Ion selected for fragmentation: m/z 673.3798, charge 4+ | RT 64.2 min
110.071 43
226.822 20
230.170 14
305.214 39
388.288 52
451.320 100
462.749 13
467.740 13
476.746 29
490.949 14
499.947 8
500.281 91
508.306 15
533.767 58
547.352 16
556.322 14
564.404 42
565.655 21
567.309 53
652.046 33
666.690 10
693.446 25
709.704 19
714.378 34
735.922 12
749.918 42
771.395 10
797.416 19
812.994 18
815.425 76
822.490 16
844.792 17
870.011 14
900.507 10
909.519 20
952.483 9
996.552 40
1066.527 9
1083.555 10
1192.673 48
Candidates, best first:
- (+304.21)-FDFTHNK(+304.21)PVSSEEIK(+304.21) [high]
Modifications: a TMTpro tag on the N-terminus, a TMTpro tag on K7 and a TMTpro tag on K15 | Elemental formula: C104[13C]21H195N23[15N]6O35 | Calculated monoisotopic mass: 2689.4897 Da | Precursor error: +0.1 ppm | Share of listed intensity explained: 79% | Bond coverage: 12 of 14 | Protein: Alanine--tRNA ligase (alaS, P61698) | Residues: 613-627 | Taxon: Bdellovibrio bacteriovorus | Measured neutral mass: 2689.490 Da | Residues the ladder does not order: F1-D2, P8-V9
Peaks accounted for: 451.320 is y1 | 500.281 is b7+++ | 815.425 is b4 | 533.767 is b6++ | 567.309 is b2 | 1192.673 is y8 | 110.071 is imm. H | 564.404 is y2 | 749.918 is b7++ | 996.552 is y6 | 305.214 is tag ion | 714.378 is b3 | 476.746 is b5++ | 693.446 is y3 | 565.655 is b9+++ | 909.519 is y5 | 709.704 is b13+++ | 797.416 is b4-H2O | 812.994 is y9++ | 547.352 is NK(+304.21) internal | 822.490 is y4 | 870.011 is y10++ | 467.740 is b5-H2O++ | 666.690 is b12+++ | 1066.527 is b6 | 952.483 is b5

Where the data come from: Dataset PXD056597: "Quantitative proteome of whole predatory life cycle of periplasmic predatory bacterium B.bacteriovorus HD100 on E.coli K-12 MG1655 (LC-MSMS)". The sample originates from Bdellovibrio bacteriovorus HD100. Recorded for this sample: strain: HD100 and K-12 MG1655; material: cell pellet; genotype: wild type; medium: Ca/HEPES buffer. Digestion enzyme: trypsin. Instrument | Orbitrap Fusion Lumos.